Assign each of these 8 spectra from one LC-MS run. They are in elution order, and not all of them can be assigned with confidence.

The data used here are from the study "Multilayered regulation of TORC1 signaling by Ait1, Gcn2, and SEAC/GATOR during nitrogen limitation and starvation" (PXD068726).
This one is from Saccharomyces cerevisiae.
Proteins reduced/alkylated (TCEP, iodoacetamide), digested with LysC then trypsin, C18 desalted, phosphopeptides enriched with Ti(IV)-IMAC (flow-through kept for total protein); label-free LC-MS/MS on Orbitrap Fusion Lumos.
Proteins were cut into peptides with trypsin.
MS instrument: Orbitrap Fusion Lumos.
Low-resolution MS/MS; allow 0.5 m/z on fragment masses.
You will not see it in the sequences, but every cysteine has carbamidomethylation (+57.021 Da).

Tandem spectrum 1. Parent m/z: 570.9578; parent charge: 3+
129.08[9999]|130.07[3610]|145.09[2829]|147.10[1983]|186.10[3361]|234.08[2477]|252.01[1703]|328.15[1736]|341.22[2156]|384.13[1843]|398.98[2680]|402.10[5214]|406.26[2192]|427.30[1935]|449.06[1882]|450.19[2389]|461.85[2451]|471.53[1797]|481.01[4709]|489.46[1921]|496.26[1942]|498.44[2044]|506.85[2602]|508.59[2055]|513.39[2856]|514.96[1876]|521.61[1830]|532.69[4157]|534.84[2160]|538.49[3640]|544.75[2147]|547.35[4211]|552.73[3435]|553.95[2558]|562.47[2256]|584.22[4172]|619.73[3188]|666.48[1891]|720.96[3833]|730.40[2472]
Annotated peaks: y(1) +K 147.10; y(2) +S 234.08; y(4) +PA 402.10; y(1)-H2O 129.08; y(4)-H2O 384.13; y(14)-H3PO4++ 720.96; b(4)-NH3 341.22; b(14)-H2O++ 730.40; a(2) 145.09; y(6)-H3PO4 or b(6)-NH3 584.22; p-H3PO4+++ 538.49
Potential peptides:
1. ATGKQDSNVKLS(+79.97)PASK (prob. 0.80)
2. ATGKQDS(+79.97)NVKLSPASK (prob. 0.10)
The doubt is over which residue is modified.
Species: Saccharomyces cerevisiae | Neutral mass: 1709.852 Da

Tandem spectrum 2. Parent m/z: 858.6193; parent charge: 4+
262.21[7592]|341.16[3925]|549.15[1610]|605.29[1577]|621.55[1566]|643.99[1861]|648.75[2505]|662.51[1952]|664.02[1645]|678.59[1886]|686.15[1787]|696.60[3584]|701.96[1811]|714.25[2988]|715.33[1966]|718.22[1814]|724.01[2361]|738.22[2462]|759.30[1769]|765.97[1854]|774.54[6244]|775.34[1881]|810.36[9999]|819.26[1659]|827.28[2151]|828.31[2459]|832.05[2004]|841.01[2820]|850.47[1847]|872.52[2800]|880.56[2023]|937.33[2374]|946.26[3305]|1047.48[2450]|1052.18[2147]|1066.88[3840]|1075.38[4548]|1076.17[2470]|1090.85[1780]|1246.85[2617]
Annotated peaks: y(2) +SR 262.21; y(5) +RED 662.51; y(13)++ 774.54; y(14)++ +D 832.05; y(16)++ +NN 946.26; y(19)++ +GSN 1075.38; y(22)++ +NND 1246.85; b(6) 714.25; b(7) +I 827.28; b(15)++ 828.31; y(6)-NH3 759.30; b(7)-NH3 810.36; b(15)-H2O++ 819.26
Potential peptides:
1. YHQNNGIINNDGSNNNDNNNSNNNNREDSR (prob. 0.90)
Calculated mass: 3430.4252 Da | Species: Saccharomyces cerevisiae | Neutral mass: 3430.448 Da

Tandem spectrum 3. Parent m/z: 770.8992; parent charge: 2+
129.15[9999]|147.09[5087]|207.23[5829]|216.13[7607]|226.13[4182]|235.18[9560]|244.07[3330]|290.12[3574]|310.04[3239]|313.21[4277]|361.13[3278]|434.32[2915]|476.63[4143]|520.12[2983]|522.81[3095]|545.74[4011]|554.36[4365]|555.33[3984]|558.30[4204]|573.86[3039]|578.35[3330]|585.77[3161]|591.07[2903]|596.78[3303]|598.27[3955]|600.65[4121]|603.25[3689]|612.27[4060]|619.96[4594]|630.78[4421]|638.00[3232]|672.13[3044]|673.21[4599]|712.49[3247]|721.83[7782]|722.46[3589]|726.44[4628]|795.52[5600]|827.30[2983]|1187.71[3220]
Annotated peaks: y(1) +K 147.09; y(5) 558.30; y(7) +PA 726.44; y(11)++ 603.25; b(2) +SF 235.18; b(5) +TPS 520.12; y(1)-H2O 129.15; y(8)-H3PO4 795.52; a(2) 207.23; p-H3PO4++ 721.83
Potential peptides:
1. SFTPSKS(+79.97)PAPVSKK (prob. 0.95)
Calculated mass: 1539.7698 Da | Species: Saccharomyces cerevisiae | Neutral mass: 1539.784 Da

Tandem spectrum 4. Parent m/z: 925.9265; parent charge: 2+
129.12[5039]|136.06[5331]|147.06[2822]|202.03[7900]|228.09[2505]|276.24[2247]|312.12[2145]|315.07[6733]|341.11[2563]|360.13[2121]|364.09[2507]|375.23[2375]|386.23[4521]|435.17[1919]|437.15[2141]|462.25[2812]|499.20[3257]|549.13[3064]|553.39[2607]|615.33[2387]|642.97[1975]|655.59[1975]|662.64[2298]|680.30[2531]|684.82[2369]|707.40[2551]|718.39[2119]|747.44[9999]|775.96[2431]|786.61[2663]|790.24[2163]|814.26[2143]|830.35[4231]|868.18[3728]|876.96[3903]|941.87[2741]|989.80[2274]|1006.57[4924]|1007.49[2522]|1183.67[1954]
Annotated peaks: y(1) +K 147.06; y(3) +NN 375.23; y(4) +S 462.25; y(5) +S 549.13; y(7) +PT 747.44; b(2) +SN 202.03; b(3) +I 315.07; b(4) +A 386.23; b(5) +L 499.20; b(7) +AH 707.40; y(1)-H2O 129.12; y(8)-H3PO4 830.35; b(6)-NH3 553.39; b(10)-H3PO4 1006.57; y(11)-H3PO4 or b(11)-H2O 1183.67; p-H3PO4++ 876.96; b(10)-H3PO4 13C 1007.49
Potential peptides:
1. SNIALAHSET(+79.97)PTSSNNK (prob. 0.55)
2. SNIALAHS(+79.97)ETPTSSNNK (prob. 0.45)
The doubt is over which residue is modified.
Species: Saccharomyces cerevisiae | Neutral mass: 1849.838 Da

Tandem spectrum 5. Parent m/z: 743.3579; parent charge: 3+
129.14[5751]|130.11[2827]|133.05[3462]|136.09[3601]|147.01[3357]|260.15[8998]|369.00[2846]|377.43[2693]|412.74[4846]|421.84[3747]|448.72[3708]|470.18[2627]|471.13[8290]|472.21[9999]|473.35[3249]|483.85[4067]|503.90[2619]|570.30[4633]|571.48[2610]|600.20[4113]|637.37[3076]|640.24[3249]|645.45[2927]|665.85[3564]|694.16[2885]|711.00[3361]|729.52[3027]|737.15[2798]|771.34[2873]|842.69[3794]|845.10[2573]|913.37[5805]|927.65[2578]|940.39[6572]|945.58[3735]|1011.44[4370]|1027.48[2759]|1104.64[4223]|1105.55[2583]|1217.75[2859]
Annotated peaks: y(1) +K 147.01; y(2) +L 260.15; y(4) +PD 472.21; y(5) +K 600.20; y(6) +E 729.52; y(9) +CNT 1104.64; y(10) +L 1217.75; b(9) 940.39; b(10) +A 1011.44; b(17)++ 927.65; y(1)-H2O 129.14; b(6)-H3PO4 570.30; b(8)-H3PO4 771.34; b(9)-H3PO4++ 421.84; b(5)-H3PO4 or b(9)++ 471.13; y(13)++ or b(7)-H2O 737.15; p-H3PO4+++ 711.00; y(4) 13C 473.35; y(9) 13C 1105.55
Potential peptides:
1. ARSSS(+79.97)VSNAALCNTEKPDLK (prob. 0.35)
2. ARSSSVS(+79.97)NAALCNTEKPDLK (prob. 0.25)
3. ARSS(+79.97)SVSNAALCNTEKPDLK (prob. 0.20)
4. ARS(+79.97)SSVSNAALCNTEKPDLK (prob. 0.20)
The doubt is over which residue is modified.
Species: Saccharomyces cerevisiae | Neutral mass: 2227.052 Da

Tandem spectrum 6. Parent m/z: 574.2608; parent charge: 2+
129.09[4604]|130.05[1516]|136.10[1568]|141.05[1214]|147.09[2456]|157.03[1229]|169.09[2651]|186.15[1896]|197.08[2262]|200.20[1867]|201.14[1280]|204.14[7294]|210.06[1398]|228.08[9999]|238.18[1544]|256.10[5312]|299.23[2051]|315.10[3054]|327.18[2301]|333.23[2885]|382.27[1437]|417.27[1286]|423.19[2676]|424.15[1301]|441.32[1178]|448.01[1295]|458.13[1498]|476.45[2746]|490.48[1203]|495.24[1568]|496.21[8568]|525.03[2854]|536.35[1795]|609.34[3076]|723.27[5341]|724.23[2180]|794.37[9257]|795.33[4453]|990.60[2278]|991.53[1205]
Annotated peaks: y(1) +K 147.09; y(2) +G 204.14; y(3) +E 333.23; y(4) +Y 496.21; y(5) +I 609.34; y(6) +N 723.27; y(7) +A 794.37; y(1)-H2O 129.09; y(2)-H2O 186.15; b(2)-H3PO4 157.03; b(3)-H3PO4 256.10; b(4)-H3PO4 327.18; b(5)-H3PO4 441.32; Imm-Y 136.10; y(6) 13C 724.23; y(7) 13C 795.33
Potential peptides:
1. SS(+79.97)VANIYEGK (prob. 0.65)
2. S(+79.97)SVANIYEGK (prob. 0.35)
The doubt is over which residue is modified.
Species: Saccharomyces cerevisiae | Neutral mass: 1146.507 Da

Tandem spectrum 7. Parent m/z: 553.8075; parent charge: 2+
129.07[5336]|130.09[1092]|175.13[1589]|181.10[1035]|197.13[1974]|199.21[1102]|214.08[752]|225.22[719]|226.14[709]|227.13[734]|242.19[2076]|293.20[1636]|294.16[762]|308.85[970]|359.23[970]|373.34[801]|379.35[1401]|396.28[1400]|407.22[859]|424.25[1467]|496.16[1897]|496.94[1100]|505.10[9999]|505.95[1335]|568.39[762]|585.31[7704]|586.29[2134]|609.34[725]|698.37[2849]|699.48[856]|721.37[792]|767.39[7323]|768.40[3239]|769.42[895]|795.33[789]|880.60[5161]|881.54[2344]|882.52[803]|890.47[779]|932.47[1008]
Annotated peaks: y(1) +R 175.13; y(3) +AL 359.23; y(5) +PE 585.31; y(5)++ 293.20; y(6) +L 698.37; b(2) +KI 242.19; b(8) 932.47; y(5)-NH3 568.39; y(7)-H3PO4 767.39; y(8)-H3PO4 880.60; b(2)-NH3 225.22; b(4)-H3PO4 424.25; b(7)-H3PO4 721.37; a(2) 214.08; p-H3PO4++ 505.10; y(5) 13C 586.29; y(6) 13C 699.48; y(7)-H3PO4 13C 768.40; y(8)-H3PO4 13C 881.54
Potential peptides:
1. KIS(+79.97)LPEALR (prob. 0.99)
Calculated mass: 1105.5897 Da | Species: Saccharomyces cerevisiae | Neutral mass: 1105.600 Da

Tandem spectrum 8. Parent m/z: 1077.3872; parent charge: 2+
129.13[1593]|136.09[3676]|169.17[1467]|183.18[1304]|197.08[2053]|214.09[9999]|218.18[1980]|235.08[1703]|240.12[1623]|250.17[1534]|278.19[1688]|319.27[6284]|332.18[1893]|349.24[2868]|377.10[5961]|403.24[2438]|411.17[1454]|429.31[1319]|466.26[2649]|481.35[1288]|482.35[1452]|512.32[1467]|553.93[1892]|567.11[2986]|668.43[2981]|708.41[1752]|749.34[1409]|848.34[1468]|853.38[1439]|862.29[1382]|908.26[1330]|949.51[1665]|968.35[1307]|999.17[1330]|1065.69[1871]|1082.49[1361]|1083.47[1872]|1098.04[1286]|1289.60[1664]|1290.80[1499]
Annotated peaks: y(2) +AK 218.18; y(3) +T 319.27; y(4) +F 466.26; y(5) +T 567.11; y(6) +T 668.43; b(2) +VN 214.09; b(3) +Y 377.10; y(1)-H2O 129.13; y(10)-H3PO4 1082.49; b(2)-NH3 197.08; a(3) 349.24; Imm-Y 136.09
Potential peptides:
1. VNYAES(+79.97)DDDDS(+79.97)DTTFTAK (prob. 0.90)
Calculated mass: 2152.7399 Da | Species: Saccharomyces cerevisiae | Neutral mass: 2152.760 Da